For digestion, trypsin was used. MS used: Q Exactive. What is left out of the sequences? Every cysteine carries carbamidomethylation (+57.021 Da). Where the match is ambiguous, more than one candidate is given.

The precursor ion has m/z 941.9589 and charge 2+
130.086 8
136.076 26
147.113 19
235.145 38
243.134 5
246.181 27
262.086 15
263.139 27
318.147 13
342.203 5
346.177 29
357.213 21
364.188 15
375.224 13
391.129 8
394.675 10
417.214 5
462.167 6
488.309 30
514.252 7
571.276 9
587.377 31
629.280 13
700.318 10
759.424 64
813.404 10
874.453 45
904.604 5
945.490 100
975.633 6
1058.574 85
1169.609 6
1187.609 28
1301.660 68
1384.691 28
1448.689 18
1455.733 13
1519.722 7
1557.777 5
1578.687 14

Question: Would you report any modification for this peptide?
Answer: Yes, report oxidation on M5.

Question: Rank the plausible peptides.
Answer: {"VYTAM[Oxidation]NELADGDVLEVK": 0.99}

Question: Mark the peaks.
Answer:
- 147.113: y1 +K
- 246.181: y2 +V
- 375.224: y3 +E
- 488.309: y4 +L
- 587.377: y5 +V
- 759.424: y7 +GD
- 874.453: y8 +D
- 945.490: y9 +A
- 1058.574: y10 +L
- 1187.609: y11 +E
- 1301.660: y12 +N
- 1448.689: y13 +M[Oxidation]
- 1519.722: y14 +A
- 263.139: b2 +VY
- 364.188: b3 +T
- 130.086: y1-NH3
- 357.213: y3-H2O
- 1169.609: y11-H2O
- 1384.691: y13-CH4SO
- 1455.733: y14-CH4SO
- 346.177: b3-H2O
- 417.214: b4-H2O
- 235.145: a2
- 243.134: int(EL)
- 262.086: int(M[Oxidation]N)
- 342.203: int(VLE)
- 391.129: int(M[Oxidation]NE)
- 462.167: int(AM[Oxidation]NE)
- 136.076: immonium Y

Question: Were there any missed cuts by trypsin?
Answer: Missed sites: 0.